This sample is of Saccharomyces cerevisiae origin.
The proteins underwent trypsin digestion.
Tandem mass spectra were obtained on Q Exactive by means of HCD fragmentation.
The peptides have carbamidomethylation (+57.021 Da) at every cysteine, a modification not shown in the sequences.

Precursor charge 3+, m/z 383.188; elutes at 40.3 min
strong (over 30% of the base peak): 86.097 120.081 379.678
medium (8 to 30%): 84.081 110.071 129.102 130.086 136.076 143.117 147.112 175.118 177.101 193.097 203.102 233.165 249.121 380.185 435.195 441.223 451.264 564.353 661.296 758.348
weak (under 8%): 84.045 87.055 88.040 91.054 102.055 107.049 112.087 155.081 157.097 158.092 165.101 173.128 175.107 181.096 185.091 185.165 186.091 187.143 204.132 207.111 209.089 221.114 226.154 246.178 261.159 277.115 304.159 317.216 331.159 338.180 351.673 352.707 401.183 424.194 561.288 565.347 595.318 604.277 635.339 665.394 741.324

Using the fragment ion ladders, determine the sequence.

The 3+ precursor ion, m/z 383.188, has neutral mass 1146.542 Da.

Start at 19.018 (water plus a proton) and follow the y series from the C-terminus:
y1 175.118: +156.100 = R
y2 304.159: +129.041 = E
y3 441.223: +137.064 = H
y4 604.277: +163.054 = Y
y5 661.296: +57.019 = G
y6 758.348: +97.052 = P
MH+ minus the last y ion: 389.20 = a gap, left open

Putting the steps together: [389.20 Da]PGYHER. This is not a full sequence.

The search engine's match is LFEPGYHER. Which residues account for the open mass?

- LFE: calculated 389.195, observed 389.20
Its calculated mass is 1146.546 Da, and the precursor gives 1146.542.

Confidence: 99%
Annotation: 86.097 [imm(L/I)], 120.081 [imm(F)], 379.678 [y6 2+], 175.118 [y1], 758.348 [y6], 136.076 [imm(Y)], 661.296 [y5], 233.165 [a2], 249.121 [int FE-CO], 441.223 [y3], 435.195 [y7-H2O 2+], 110.071 [imm(H)], 304.159 [y2], 155.081 [int PG], 84.045 [imm(E-H2O)], 277.115 [int FE], 331.159 [y5 2+], 261.159 [b2], 604.277 [y4], 102.055 [imm(E)], 221.114 [y3 2+], 158.092 [y1-NH3], 741.324 [y6-NH3], 112.087 [imm(R-NH3)], 424.194 [y3-NH3]